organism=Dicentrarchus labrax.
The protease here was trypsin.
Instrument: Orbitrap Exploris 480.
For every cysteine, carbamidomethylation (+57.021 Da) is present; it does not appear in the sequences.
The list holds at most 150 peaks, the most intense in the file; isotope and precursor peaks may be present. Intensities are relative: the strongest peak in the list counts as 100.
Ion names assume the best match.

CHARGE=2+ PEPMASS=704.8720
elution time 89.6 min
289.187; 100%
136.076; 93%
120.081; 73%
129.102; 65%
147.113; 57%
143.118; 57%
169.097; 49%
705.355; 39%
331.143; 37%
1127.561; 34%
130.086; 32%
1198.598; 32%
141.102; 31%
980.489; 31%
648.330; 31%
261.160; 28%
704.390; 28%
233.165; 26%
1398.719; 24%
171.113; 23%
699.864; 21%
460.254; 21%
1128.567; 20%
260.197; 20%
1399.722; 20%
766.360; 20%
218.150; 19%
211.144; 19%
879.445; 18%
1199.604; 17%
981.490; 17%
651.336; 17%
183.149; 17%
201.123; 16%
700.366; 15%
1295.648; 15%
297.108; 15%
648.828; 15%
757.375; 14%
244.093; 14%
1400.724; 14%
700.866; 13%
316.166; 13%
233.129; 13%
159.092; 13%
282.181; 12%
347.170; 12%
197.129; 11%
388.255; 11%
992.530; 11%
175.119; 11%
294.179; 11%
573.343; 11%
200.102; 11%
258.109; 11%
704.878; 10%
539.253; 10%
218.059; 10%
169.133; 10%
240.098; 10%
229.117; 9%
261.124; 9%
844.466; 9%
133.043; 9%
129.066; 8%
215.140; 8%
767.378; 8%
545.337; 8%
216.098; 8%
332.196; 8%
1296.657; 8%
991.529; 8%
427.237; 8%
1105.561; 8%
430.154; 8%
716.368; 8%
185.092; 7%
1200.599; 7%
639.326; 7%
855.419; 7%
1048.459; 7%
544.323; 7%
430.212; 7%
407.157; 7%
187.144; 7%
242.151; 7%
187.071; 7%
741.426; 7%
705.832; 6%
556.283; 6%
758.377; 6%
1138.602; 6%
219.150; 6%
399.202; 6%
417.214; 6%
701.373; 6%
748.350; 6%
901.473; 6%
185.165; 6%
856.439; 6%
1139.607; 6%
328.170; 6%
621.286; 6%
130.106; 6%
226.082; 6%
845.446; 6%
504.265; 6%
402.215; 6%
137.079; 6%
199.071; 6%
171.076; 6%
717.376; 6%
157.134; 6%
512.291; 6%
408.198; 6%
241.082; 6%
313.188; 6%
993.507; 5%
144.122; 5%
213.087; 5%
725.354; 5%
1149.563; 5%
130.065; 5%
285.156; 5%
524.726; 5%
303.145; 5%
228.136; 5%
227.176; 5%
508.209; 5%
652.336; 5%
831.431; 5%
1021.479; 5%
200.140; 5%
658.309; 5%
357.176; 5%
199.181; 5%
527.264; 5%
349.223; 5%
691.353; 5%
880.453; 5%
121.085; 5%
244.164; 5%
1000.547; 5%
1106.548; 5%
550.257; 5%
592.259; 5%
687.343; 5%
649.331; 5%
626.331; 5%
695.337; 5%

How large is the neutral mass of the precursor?
Neutral mass = 2 × (m/z − 1.00728) = 1407.729 Da.

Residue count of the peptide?
The peptide is 12 residues long.

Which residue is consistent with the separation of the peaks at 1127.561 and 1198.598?
Subtraction gives 71.037, which matches the residue mass of alanine (A) (71.037).

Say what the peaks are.
147.113 -> y1, 260.197 -> y2, 504.265 -> y4, 651.336 -> y5, 766.360 -> y6, 879.445 -> y7, 980.489 -> y8, 1127.561 -> y9, 1198.598 -> y10, 1295.648 -> y11, 648.330 -> y11(2+), 211.144 -> b2, 282.181 -> b3, 129.102 -> y1-H2O, 130.086 -> y1-NH3, 748.350 -> y6-H2O, 639.326 -> y11-H2O(2+), 512.291 -> b5-H2O, 183.149 -> a2, 316.166 -> internal PAF, 417.214 -> internal PAFT, 120.081 -> immonium F, 121.085 -> immonium F isotope, 130.106 -> y1-H2O isotope, 648.828 -> y11(2+) isotope, 649.331 -> y11(2+) 2nd isotope, 652.336 -> y5 isotope, 880.453 -> y7 isotope, 981.490 -> y8 isotope, 1128.567 -> y9 isotope, 1199.604 -> y10 isotope, 1200.599 -> y10 2nd isotope, 1296.657 -> y11 isotope

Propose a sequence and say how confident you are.
1) IPAFTIDFDEIK	near certain, 99%

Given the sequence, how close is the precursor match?
With a calculated m/z of 704.8716, the error comes to +0.6 ppm.